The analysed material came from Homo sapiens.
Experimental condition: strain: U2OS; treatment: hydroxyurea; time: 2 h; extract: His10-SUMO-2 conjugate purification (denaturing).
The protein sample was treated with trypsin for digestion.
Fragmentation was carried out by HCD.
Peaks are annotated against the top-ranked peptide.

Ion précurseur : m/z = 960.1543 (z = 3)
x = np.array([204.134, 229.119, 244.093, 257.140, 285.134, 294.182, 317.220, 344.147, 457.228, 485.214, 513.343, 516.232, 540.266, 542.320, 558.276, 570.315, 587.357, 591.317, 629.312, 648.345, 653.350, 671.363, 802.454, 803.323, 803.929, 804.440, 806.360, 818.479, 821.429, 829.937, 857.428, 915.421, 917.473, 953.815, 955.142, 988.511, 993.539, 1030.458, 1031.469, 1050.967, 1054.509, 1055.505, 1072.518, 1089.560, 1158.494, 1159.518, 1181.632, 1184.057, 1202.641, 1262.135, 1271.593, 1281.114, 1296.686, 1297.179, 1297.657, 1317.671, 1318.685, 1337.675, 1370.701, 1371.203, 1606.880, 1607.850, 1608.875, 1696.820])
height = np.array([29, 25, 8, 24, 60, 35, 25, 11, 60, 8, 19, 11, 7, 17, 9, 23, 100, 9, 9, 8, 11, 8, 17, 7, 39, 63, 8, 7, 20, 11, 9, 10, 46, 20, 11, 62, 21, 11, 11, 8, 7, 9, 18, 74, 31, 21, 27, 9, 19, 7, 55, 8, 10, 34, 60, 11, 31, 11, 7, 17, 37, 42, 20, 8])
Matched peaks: 204.134 y2 +GK, 317.220 y3 +I, 513.343 y5 +PV, 818.479 y8 +FGT, 1181.632 y11 +PEH, 591.317 y11²⁺, 648.345 y12²⁺ +N, 1606.880 y15 +PLT, 803.929 y15²⁺, 1297.179 y24²⁺, 1370.701 y25²⁺ +F, 285.134 b2 +HF, 485.214 b4 +AE, 915.421 b8, 1030.458 b9 +D, 1158.494 b10 +Q, 1271.593 b11 +L, 1696.820 b15, 1281.114 b23²⁺, 1337.675 b24²⁺ +I, 257.140 a2, 953.815 p-H2O³⁺, 1031.469 b9 isotope, 1371.203 y25²⁺ isotope
Plausible peptides:
  HFAESETLDQLPLTNPEHFGTPVIGK isolated at M+1 90%
Mods: none | Elemental formula: C130H197N33O41 | Calculated mass: 2876.4345 Da | Protein: AT-rich interactive domain-containing protein 4B (ARID4B, Q4LE39) | Taxon: Homo sapiens